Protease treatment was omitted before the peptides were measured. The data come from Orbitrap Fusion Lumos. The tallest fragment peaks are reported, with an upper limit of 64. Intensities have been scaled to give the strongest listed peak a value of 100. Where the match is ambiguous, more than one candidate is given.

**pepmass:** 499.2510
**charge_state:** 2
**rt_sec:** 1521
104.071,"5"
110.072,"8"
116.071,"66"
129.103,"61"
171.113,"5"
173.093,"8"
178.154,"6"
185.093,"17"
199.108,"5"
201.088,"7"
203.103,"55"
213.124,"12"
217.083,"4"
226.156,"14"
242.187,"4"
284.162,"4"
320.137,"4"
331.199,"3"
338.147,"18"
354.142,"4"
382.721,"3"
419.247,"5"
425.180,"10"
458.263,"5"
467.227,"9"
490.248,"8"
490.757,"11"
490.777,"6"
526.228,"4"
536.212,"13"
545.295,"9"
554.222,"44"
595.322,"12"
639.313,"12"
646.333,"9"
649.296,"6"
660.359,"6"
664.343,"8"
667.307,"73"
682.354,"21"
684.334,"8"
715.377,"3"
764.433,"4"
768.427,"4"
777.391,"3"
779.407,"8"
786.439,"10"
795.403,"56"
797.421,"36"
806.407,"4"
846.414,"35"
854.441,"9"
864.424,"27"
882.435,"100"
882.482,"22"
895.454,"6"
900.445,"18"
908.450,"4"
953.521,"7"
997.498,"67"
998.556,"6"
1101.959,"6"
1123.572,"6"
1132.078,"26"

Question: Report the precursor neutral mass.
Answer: The neutral mass is 996.487 Da, from (m/z − 1.00728) × 2.

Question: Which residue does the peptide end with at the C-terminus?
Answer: Proline, i.e. P.

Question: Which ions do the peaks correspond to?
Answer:
mz,ion
116.071,y1 +P
203.103,y2 +S
331.199,y3 +K
660.359,y6 +SEL
797.421,y7 +H
201.088,b2 +AE
338.147,b3 +H
425.180,b4 +S
554.222,b5 +E
667.307,b6 +L
795.403,b7 +K
882.435,b8 +S
185.093,y2-H2O
779.407,y7-H2O
908.450,y8-H2O
320.137,b3-H2O
536.212,b5-H2O
649.296,b6-H2O
777.391,b7-H2O
864.424,b8-H2O
173.093,a2
526.228,a5
639.313,a6
854.441,a8
490.248,parent-H2O^2
997.498,parent
217.083,internal SE
242.187,internal LK
354.142,internal EHS
458.263,internal SELK
467.227,internal HSEL
110.072,immonium H

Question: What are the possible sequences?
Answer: AEHSELKSP (almost certain)

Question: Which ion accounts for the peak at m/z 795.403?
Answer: m/z 795.403 is identified as b7, representing the first 7 residues (AEHSELK), charge 1+.

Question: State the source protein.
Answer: snRNA-activating protein complex subunit 2 (SNAPC2, Q13487), residues 299 to 307.

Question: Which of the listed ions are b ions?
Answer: b2, b3, b4, b5, b6, b7 and b8.